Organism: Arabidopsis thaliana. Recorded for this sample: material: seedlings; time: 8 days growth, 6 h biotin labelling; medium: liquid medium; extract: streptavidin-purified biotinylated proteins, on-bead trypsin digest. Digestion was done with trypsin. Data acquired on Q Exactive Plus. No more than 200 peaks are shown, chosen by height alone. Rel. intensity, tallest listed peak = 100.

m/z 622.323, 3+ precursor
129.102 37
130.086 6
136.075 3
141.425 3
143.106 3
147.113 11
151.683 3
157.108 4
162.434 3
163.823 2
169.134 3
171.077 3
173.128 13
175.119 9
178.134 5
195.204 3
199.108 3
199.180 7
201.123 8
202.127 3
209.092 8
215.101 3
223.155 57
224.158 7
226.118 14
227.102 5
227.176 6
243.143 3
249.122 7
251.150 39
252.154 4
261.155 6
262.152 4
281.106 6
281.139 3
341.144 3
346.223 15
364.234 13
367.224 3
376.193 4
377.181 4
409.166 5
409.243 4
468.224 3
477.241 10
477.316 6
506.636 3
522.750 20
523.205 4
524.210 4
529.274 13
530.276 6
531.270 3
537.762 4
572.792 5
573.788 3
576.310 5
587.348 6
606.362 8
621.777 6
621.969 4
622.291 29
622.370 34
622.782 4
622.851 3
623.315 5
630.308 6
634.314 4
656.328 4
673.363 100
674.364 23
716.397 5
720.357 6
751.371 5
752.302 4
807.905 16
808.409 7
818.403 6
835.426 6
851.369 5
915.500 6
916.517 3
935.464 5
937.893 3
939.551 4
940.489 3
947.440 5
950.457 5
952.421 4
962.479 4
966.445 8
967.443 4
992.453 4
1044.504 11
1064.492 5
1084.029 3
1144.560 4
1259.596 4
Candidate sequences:
1) HIILEN[Deamidated]NDNKPVTNSR (fairly high)
2) HIILENN[Deamidated]DNKPVTNSR (very low)
The fragments leave the site open.
Cleavages seen: 14 of 15
Order not fixed by the main ion series: H1-I2
What each peak is under the best match:
y1-H2O+ 157.108
int. VT-CO 173.128
y1+ 175.119
int. II-CO 199.180
int. VT 201.123
int. VT iso1 202.127
a2+ 223.155
a2+ iso1 224.158
int. II 227.176
int. NK 243.143
b2+ 251.150
b2+ iso1 252.154
y2+ 262.152
b3-H2O+ 346.223
b3+ 364.234
y3+ 376.193
y4+ 477.241
b4+ 477.316
y10++ 572.792
y5+ 576.310
b5+ 606.362
y11++ 630.308
y6-NH3+ 656.328
y6+ 673.363
y6+ iso1 674.364
y13++ 751.371
y14++ 807.905
y14++ iso1 808.409
b7-NH3+ 818.403
b7+ 835.426
y8+ 915.500
b8+ 950.457
b9+ 1064.492
y10+ 1144.560
y11+ 1259.596